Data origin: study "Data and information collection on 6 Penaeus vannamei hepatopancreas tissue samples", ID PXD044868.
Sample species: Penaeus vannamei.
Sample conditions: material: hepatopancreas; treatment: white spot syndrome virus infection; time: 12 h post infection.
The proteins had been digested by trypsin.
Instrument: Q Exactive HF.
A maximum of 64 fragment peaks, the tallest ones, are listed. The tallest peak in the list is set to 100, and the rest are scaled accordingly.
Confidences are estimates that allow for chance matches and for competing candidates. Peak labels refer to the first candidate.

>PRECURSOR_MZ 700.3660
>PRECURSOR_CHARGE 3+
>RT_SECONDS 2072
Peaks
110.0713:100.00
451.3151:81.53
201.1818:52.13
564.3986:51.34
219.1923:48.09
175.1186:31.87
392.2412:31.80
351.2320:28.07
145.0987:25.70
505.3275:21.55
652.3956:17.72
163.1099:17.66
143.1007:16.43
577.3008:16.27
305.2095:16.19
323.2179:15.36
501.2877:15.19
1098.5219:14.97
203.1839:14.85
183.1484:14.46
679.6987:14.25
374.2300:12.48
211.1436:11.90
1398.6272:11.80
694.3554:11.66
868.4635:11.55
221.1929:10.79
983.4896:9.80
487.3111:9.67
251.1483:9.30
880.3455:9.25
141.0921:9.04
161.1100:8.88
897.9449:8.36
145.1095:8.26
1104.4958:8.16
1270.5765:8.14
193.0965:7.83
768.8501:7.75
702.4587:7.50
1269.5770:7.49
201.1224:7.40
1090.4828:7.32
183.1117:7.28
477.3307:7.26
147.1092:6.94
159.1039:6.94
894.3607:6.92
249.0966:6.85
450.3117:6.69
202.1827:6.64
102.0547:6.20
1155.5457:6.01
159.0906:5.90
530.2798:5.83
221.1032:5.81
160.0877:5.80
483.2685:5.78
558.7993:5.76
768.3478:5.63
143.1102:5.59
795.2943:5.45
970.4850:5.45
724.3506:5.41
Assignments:
| m/z | ion |
|---|---|
| 451.3151 | y1 |
| 564.3986 | y2 |
| 351.2320 | y3^2 |
| 501.2877 | y6^2 |
| 558.7993 | y7^2 |
| 724.3506 | y10^2 |
| 392.2412 | b1 |
| 505.3275 | b2 |
| 652.3956 | b3 |
| 868.4635 | b5 |
| 983.4896 | b6 |
| 1098.5219 | b7 |
| 1155.5457 | b8 |
| 1269.5770 | b9 |
| 1398.6272 | b10 |
| 768.3478 | b11^2 |
| 487.3111 | b2-H2O |
| 477.3307 | a2 |
| 694.3554 | parent-H2O^3 |
| 251.1483 | int HL |
| 102.0547 | imm(E) |
| 110.0713 | imm(H) |
| 305.2095 | cleaved tag |
| 768.8501 | b11^2 13C |
| 1270.5765 | b9 13C |
Peptide: [+304.2054]-SLFTDDDGNEHLK[+304.2054] [99%]
PTMs: an iTRAQ 8-plex tag on the N-terminus and an iTRAQ 8-plex tag on K13
Formula: C77[13C]14H143N23[15N]2O31
Calculated monoisotopic mass: 2098.0792 Da
Backbone bonds with an ion: 11 of 12
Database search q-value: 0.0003
Neutral mass: 2098.076 Da